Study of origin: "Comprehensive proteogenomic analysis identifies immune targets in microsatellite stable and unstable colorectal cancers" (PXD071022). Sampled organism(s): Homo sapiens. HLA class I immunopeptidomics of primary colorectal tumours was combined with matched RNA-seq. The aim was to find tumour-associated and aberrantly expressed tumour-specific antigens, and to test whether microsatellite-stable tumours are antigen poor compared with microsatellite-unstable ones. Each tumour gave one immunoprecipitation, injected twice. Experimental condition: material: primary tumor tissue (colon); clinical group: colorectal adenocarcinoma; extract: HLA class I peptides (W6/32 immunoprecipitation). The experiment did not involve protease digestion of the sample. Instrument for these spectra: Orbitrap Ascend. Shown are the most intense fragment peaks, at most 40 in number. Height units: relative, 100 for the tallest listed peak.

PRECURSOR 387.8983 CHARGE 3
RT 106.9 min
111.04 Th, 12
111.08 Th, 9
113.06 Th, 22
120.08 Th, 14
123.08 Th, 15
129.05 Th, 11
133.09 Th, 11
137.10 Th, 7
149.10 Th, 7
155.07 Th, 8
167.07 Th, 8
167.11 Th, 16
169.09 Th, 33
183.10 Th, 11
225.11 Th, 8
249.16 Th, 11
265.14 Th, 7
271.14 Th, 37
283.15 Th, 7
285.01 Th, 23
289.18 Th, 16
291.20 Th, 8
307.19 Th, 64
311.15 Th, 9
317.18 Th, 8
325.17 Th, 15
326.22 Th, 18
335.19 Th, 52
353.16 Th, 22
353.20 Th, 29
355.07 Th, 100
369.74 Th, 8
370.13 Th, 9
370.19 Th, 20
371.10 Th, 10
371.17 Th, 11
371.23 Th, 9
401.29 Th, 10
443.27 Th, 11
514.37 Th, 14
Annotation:
y3 +LRL	401.29
y4 +I	514.37
y5++ +H	326.22
y6++ +S	369.74
y7++ +F	443.27
a2	249.16
imm. F	120.08
Top hit: YIFSHILRL
ID confidence: 90%
Matched intensity: 12%
Backbone bonds with an ion: 5 of 8
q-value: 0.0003
Source protein: Endoribonuclease Dicer (DICER1, Q9UPY3)
Protein positions: 852-860
Neutral mass: 1160.673 Da
Residues the ladder does not order: Y1-I2, L7-L9